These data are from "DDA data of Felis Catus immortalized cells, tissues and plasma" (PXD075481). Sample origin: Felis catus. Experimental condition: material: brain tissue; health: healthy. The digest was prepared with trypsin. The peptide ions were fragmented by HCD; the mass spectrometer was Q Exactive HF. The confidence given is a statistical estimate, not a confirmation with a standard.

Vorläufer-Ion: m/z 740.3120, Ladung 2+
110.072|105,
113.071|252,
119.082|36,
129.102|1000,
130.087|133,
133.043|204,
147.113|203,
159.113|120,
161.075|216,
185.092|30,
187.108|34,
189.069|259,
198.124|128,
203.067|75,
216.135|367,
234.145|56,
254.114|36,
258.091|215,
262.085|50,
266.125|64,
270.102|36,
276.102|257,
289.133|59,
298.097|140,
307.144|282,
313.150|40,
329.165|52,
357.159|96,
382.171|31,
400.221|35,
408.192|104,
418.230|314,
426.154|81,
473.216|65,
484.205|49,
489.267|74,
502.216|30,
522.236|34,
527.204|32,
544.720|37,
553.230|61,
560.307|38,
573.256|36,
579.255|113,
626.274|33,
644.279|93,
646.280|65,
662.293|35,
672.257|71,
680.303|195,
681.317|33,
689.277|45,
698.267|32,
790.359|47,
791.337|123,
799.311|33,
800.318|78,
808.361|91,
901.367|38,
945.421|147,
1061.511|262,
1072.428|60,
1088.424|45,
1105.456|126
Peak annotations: 147.113 [y1], 307.144 [y2], 408.192 [y3], 522.236 [y4], 579.255 [y5], 680.303 [y6], 808.361 [y7], 945.421 [y8], 473.216 [y8 2+], 1105.456 [y9], 553.230 [y9 2+], 646.280 [y11 2+], 189.069 [b2], 276.102 [b3], 672.257 [b6], 800.318 [b7], 901.367 [b8], 1072.428 [b10], 129.102 [y1-H2O], 130.087 [y1-NH3], 289.133 [y2-H2O], 662.293 [y6-H2O], 790.359 [y7-H2O], 791.337 [y7-NH3], 1088.424 [y9-NH3], 544.720 [y9-NH3 2+], 258.091 [b3-H2O], 357.159 [b4-H2O], 161.075 [a2], 159.113 [SV-CO internal], 187.108 [SV internal], 262.085 [TC[Carbamidomethyl] internal], 266.125 [HQ internal], 270.102 [C[Carbamidomethyl]H-CO internal], 298.097 [C[Carbamidomethyl]H internal], 426.154 [C[Carbamidomethyl]HQ internal], 527.204 [C[Carbamidomethyl]HQT internal], 110.072 [Imm-H], 133.043 [Imm-C(cam)]
Candidate: GMSVC[Carbamidomethyl]HQTGNTC[Carbamidomethyl]K (99%)
Elemental formula: C56H94N20O21S3; Theoretical neutral mass: 1478.6065 Da; Mass error: +2.0 ppm; Share of listed intensity explained: 70%; Backbone bonds with an ion: 11 of 12; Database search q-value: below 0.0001; Source protein: Synaptophysin (SYP, A0ABI7W542); Organism: Felis catus; Observed mass: 1478.609 Da; Stretches of unproven order: G1-M2